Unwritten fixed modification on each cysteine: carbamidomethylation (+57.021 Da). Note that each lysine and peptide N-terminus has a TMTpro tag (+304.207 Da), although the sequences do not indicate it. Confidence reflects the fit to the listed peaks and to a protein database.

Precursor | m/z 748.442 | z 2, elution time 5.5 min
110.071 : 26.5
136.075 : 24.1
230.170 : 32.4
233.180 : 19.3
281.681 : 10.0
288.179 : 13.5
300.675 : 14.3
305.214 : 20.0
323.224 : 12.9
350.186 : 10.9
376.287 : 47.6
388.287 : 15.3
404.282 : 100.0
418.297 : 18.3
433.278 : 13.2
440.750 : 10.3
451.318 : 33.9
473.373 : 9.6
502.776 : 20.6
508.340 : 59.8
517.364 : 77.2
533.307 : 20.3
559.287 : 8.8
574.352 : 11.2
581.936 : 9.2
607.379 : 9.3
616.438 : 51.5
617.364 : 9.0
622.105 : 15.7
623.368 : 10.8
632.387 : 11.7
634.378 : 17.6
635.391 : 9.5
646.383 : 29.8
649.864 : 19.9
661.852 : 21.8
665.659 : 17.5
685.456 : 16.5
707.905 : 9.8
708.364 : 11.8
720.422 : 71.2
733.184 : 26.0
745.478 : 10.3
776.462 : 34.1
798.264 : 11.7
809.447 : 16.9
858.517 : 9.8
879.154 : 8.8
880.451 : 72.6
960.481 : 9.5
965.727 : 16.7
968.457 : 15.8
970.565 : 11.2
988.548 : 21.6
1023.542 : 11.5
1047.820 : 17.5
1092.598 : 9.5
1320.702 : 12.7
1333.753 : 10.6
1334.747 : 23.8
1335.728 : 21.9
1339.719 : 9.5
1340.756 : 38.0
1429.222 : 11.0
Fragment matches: y1 = 451.318, y2 = 508.340, y3 = 623.368, y4 = 720.422, y5 = 880.451, y7 = 1092.598, b1 = 404.282, b2 = 517.364, b3 = 616.438, b4 = 776.462, b6 = 988.548, a1 = 376.287, cleaved tag = 305.214
Top hit: VLVCPDGK, 0.99
Molecular formula: C54[13C]14H116N12[15N]4O18S
Measured neutral mass: 1494.869 Da
Order not fixed by the main ion series: none

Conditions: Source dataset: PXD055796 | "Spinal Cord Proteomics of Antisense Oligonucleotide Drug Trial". The analysed material came from Homo sapiens. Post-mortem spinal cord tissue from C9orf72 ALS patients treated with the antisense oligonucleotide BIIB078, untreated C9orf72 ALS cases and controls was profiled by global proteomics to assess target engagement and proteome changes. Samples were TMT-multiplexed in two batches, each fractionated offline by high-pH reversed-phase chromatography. Sample details: run type: fraction series; material: spinal cord tissue; extract: high-pH reversed-phase peptide fraction; fraction: 06. The proteins underwent trypsin digestion. The peptide ions were fragmented by HCD; the mass spectrometer was Orbitrap Astral.